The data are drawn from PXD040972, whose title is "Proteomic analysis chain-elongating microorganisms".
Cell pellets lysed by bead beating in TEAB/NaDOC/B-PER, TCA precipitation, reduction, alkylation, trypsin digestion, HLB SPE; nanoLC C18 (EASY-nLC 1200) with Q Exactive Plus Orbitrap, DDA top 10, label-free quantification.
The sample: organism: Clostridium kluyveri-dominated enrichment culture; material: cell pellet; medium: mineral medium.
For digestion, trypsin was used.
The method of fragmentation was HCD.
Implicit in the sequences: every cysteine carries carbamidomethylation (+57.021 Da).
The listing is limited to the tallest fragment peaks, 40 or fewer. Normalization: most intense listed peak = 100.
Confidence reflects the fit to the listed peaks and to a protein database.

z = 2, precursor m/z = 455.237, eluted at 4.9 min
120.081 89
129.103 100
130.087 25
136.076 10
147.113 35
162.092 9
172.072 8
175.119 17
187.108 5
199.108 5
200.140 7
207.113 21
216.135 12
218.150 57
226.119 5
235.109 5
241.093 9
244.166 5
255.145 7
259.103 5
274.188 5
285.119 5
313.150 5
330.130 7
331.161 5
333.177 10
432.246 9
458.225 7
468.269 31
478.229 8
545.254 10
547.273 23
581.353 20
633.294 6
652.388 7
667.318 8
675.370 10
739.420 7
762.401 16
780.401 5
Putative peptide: FSKDVDAK
Match confidence: 99%
Modifications: none; Molecular formula: C40H64N10O14; Cleavages seen: 7 of 7; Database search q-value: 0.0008; Order taken from the database: none
Explained peaks: y1 +K 147.11, y2 +A 218.15, y3 +D 333.18, y4 +V 432.25, y5 +D 547.27, y6 +K 675.37, y7 +S 762.40, b2 +FS 235.11, b4 +KD 478.23, y1-H2O 129.10, y1-NH3 130.09, y2-H2O 200.14, a2 207.11, int SK 216.14, int SKD-H2O 313.15, int DVD 330.13, int SKD 331.16, int KDVD 458.23, F immonium 120.08
Probable second peptide in the scan: GNSAIGHVR, 2+, precursor 455.75. Ions: b2 172.07, y1 175.12, b3 259.10, y2 274.19, y4 468.27, y5 581.35, y6 652.39, y7 739.42